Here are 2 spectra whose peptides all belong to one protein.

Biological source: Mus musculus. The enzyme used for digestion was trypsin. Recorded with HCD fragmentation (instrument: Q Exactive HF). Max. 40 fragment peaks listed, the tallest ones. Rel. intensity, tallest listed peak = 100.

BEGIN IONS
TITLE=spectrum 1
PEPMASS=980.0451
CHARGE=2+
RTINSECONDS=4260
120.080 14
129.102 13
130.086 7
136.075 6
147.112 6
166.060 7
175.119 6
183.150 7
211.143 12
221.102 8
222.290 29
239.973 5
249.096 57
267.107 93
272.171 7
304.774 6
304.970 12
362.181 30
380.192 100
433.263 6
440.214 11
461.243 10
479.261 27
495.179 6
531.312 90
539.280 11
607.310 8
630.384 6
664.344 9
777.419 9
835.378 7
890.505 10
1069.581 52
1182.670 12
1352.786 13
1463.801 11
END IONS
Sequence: EHLVQGLLPDVQVPTSVK
ID confidence: firm
Annotation:
147.112,y1+
531.312,y5+
630.384,y6+
1069.581,y10+
1182.670,y11+
1352.786,y13+
267.107,b2+
380.192,b3+
479.261,b4+
607.310,b5+
664.344,b6+
777.419,b7+
890.505,b8+
129.102,y1-H2O+
130.086,y1-NH3+
1463.801,y14-NH3+
249.096,b2-H2O+
362.181,b3-H2O+
461.243,b4-H2O+
183.150,internal LP-CO
211.143,internal LP
440.214,internal PDVQ
539.280,internal PDVQV

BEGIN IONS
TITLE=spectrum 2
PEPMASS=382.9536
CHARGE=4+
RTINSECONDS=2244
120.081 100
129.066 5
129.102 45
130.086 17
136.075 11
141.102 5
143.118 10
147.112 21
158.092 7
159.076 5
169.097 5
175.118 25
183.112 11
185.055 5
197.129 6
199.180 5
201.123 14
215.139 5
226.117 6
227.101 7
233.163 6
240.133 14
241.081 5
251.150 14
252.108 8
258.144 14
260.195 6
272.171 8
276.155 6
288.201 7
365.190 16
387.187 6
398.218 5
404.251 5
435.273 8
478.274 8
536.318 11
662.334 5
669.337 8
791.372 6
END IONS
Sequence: FLHNLIEEEKEK
ID confidence: firm
Annotation:
147.112,y1+
276.155,y2+
404.251,y3+
662.334,y5+
791.372,y6+
398.218,b3+
129.102,y1-H2O+
130.086,y1-NH3+
258.144,y2-H2O+
387.187,y6-H2O++
233.163,a2+
365.190,internal LHN
478.274,internal LHNL
120.081,immonium F

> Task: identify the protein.
Structural maintenance of chromosomes flexible hinge domain-containing protein 1 (Smchd1, Q6P5D8).